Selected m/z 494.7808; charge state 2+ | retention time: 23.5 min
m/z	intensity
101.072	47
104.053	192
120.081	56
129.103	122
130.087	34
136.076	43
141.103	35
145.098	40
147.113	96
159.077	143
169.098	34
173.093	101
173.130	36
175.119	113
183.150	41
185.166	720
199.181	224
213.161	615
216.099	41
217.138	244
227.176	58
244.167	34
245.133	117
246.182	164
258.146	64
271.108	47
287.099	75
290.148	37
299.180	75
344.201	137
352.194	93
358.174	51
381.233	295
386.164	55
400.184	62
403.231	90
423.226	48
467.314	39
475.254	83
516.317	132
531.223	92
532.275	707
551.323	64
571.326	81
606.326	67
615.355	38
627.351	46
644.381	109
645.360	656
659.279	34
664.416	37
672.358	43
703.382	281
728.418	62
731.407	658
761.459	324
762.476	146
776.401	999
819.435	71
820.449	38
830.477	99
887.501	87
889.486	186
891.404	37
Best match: VLMLGGGDVK (almost certain)
Mass error: +4.8 ppm | Observed mass: 987.547 Da | Order taken from the database: G7-D8
What each peak is: 147.11 y1; 246.18 y2; 475.25 y5; 532.28 y6; 645.36 y7; 776.40 y8; 889.49 y9; 213.16 b2; 344.20 b3; 571.33 b6; 129.10 y1-H2O; 130.09 y1-NH3; 627.35 y7-H2O; 185.17 a2; 217.14 int(LM-CO); 245.13 int(LM); 287.10 int(GGGD); 104.05 Imm-M

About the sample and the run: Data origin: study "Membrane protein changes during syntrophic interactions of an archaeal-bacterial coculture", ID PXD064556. Species in the dataset: Nitratidesulfovibrio vulgaris str. Hildenborough and Methanococcus maripaludis S2. Sample details: material: whole cells; medium: CCMA medium, anaerobic, 37 °C; time: stationary phase. Proteolysis was carried out with trypsin. Fragment spectra were generated by HCD and measured on Orbitrap Exploris 480.